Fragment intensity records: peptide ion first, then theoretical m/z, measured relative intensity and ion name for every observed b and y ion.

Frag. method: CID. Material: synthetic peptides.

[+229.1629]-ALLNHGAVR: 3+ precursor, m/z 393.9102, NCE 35
- 175.119 (12) = y1,
- 270.156 (40) = y5 2+,
- 274.187 (6) = y2,
- 301.207 (44) = b1,
- 327.178 (11) = y6 2+,
- 345.224 (21) = y3,
- 402.246 (100) = y4,
- 414.291 (19) = b2,
- 418.253 (14) = b6 2+,
- 440.262 (2) = y8 2+,
- 453.772 (10) = b7 2+,
- 503.306 (13) = b8 2+,
- 527.375 (25) = b3,
- 539.305 (19) = y5,
- 641.418 (66) = b4,
- 653.348 (4) = y6

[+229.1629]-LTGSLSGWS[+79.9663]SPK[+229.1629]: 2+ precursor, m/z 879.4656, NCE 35
- 343.254 (17) = b1,
- 376.276 (100) = y1,
- 444.302 (8) = b2,
- 473.328 (58) = y2,
- 501.323 (8) = b3,
- 560.361 (50) = y3,
- 585.792 (8) = y8 2+,
- 588.355 (8) = b4,
- 629.308 (17) = y9 2+,
- 657.818 (17) = y10 2+,
- 701.440 (42) = b5,
- 708.342 (8) = y11 2+,
- 727.359 (17) = y4,
- 788.472 (42) = b6,
- 845.493 (42) = b7,
- 970.460 (17) = y6,
- 1031.572 (17) = b8,
- 1057.492 (8) = y7,
- 1170.576 (8) = y8,
- 1382.656 (25) = b11,
- 1415.677 (8) = y11

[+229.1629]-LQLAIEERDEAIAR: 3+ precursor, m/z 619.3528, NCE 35
- 246.156 (2) = y2,
- 343.254 (6) = b1,
- 359.240 (2) = y3,
- 415.728 (23) = y7 2+,
- 430.277 (15) = y4,
- 471.313 (26) = b2,
- 480.249 (100) = y8 2+,
- 544.770 (1) = y9 2+,
- 559.320 (18) = y5,
- 584.397 (58) = b3,
- 591.856 (14) = b8 2+,
- 601.312 (20) = y10 2+,
- 636.831 (7) = y11 2+,
- 649.369 (34) = b9 2+,
- 655.434 (19) = b4,
- 674.347 (9) = y6,
- 693.373 (6) = y12 2+,
- 713.891 (35) = b10 2+,
- 749.409 (22) = b11 2+,
- 757.402 (16) = y13 2+,
- 768.518 (12) = b5,
- 805.951 (33) = b12 2+,
- 841.470 (39) = b13 2+,
- 897.561 (39) = b6,
- 1026.603 (4) = b7

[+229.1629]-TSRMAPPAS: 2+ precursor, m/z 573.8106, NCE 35
- 274.140 (13) = y3,
- 331.218 (4) = b1,
- 353.199 (15) = b4 2+,
- 365.189 (2) = y7 2+,
- 371.193 (74) = y4,
- 388.718 (14) = b5 2+,
- 408.705 (3) = y8 2+,
- 418.250 (3) = b2,
- 437.244 (34) = b6 2+,
- 442.230 (10) = y5,
- 485.771 (55) = b7 2+,
- 521.289 (100) = b8 2+,
- 705.392 (6) = b4,
- 729.371 (5) = y7,
- 776.429 (45) = b5,
- 816.403 (8) = y8,
- 873.481 (2) = b6,
- 970.534 (1) = b7,
- 1041.571 (2) = b8

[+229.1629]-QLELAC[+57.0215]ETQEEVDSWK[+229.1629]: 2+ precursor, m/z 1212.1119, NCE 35
- 358.229 (12) = b1,
- 376.276 (13) = y1,
- 471.313 (18) = b2,
- 562.355 (9) = y2,
- 600.355 (52) = b3,
- 625.317 (1) = y8 2+,
- 649.387 (100) = y3,
- 713.440 (45) = b4,
- 764.414 (28) = y4,
- 784.477 (28) = b5,
- 863.482 (19) = y5,
- 912.438 (1) = y13 2+,
- 944.507 (17) = b6,
- 976.959 (3) = y14 2+,
- 992.525 (21) = y6,
- 1033.501 (2) = y15 2+,
- 1073.550 (38) = b7,
- 1121.568 (25) = y7,
- 1174.598 (15) = b8,
- 1249.626 (4) = y8,
- 1302.656 (21) = b9,
- 1350.674 (37) = y9,
- 1431.699 (22) = b10,
- 1479.716 (17) = y10,
- 1560.741 (23) = b11,
- 1639.747 (38) = y11,
- 1659.810 (28) = b12,
- 1710.784 (43) = y12,
- 1774.837 (93) = b13,
- 1823.868 (21) = y13,
- 1861.869 (8) = b14,
- 1952.911 (10) = y14

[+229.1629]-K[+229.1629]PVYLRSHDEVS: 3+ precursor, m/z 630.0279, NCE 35
- 294.218 (35) = b1 2+,
- 392.278 (8) = b3 2+,
- 471.736 (8) = y8 2+,
- 473.810 (8) = b4 2+,
- 530.352 (8) = b5 2+,
- 553.267 (43) = y9 2+,
- 586.247 (100) = y5,
- 587.428 (58) = b1,
- 602.801 (12) = y10 2+,
- 608.403 (47) = b6 2+,
- 651.328 (5) = y11 2+,
- 673.279 (3) = y6,
- 720.448 (10) = b8 2+,
- 777.961 (30) = b9 2+,
- 829.380 (5) = y7,
- 842.483 (38) = b10 2+,
- 892.017 (5) = b11 2+,
- 942.464 (3) = y8,
- 1105.527 (5) = y9,
- 1301.648 (18) = y11,
- 1302.830 (12) = b7

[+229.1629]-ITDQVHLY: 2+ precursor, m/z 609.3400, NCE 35
- 295.165 (2) = y2,
- 432.224 (7) = y3,
- 444.302 (1) = b2,
- 462.261 (100) = b6 2+,
- 518.803 (55) = b7 2+,
- 559.329 (11) = b3,
- 659.351 (3) = y5,
- 687.387 (5) = b4,
- 786.456 (36) = b5,
- 923.515 (7) = b6

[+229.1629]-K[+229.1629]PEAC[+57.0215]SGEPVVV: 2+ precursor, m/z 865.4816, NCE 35
- 413.276 (5) = y4,
- 566.315 (1) = b6 2+,
- 587.428 (10) = b1,
- 594.826 (3) = b7 2+,
- 659.347 (52) = b8 2+,
- 707.874 (21) = b9 2+,
- 757.408 (92) = b10 2+,
- 806.942 (100) = b11 2+,
- 813.523 (3) = b3,
- 884.561 (1) = b4,
- 1044.591 (1) = b5,
- 1131.623 (1) = b6,
- 1143.535 (4) = y11,
- 1188.645 (1) = b7,
- 1317.687 (24) = b8

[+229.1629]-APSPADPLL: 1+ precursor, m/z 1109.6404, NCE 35
- 485.292 (3) = b3,
- 625.356 (4) = y6,
- 653.382 (3) = b5,
- 768.409 (100) = b6,
- 809.440 (11) = y8,
- 978.546 (5) = b8

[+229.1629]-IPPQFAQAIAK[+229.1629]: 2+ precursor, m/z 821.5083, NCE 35
- 343.254 (14) = b1,
- 376.276 (5) = y1,
- 447.313 (7) = y2,
- 560.397 (4) = y3,
- 601.858 (3) = y9 2+,
- 631.434 (5) = y4,
- 650.385 (100) = y10 2+,
- 759.493 (3) = y5,
- 830.530 (3) = y6,
- 977.598 (3) = y7,
- 1082.620 (1) = b8,
- 1105.657 (2) = y8,
- 1195.704 (2) = b9,
- 1202.709 (3) = y9,
- 1266.741 (2) = b10,
- 1299.762 (39) = y10

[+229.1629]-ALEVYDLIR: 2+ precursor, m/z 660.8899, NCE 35
- 288.203 (1) = y2,
- 301.207 (10) = b1,
- 401.287 (62) = y3,
- 414.291 (7) = b2,
- 516.314 (3) = y4,
- 543.334 (22) = b3,
- 642.402 (18) = b4,
- 679.377 (4) = y5,
- 778.446 (16) = y6,
- 805.466 (7) = b5,
- 907.488 (10) = y7,
- 920.493 (100) = b6,
- 1020.572 (14) = y8,
- 1033.577 (25) = b7,
- 1146.661 (13) = b8

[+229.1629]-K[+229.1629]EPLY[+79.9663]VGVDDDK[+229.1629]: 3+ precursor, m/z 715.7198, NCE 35
- 294.218 (5) = b1 2+,
- 303.668 (1) = y3 2+,
- 358.739 (34) = b2 2+,
- 376.276 (56) = y1,
- 407.265 (4) = b3 2+,
- 439.227 (1) = y6 2+,
- 463.807 (23) = b4 2+,
- 488.761 (3) = y7 2+,
- 491.303 (40) = y2,
- 585.322 (100) = b5 2+,
- 587.428 (22) = b1,
- 606.330 (36) = y3,
- 610.276 (3) = y8 2+,
- 634.856 (66) = b6 2+,
- 663.367 (73) = b7 2+,
- 666.818 (40) = y9 2+,
- 721.357 (15) = y4,
- 770.415 (70) = b9 2+,
- 779.866 (15) = y11 2+,
- 813.523 (3) = b3,
- 820.425 (14) = y5,
- 827.928 (56) = b10 2+,
- 877.446 (49) = y6,
- 885.442 (58) = b11 2+,
- 926.608 (4) = b4,
- 976.515 (21) = y7,
- 1169.637 (3) = b5,
- 1219.545 (7) = y8,
- 1325.727 (1) = b7,
- 1332.629 (1) = y9,
- 1429.681 (13) = y10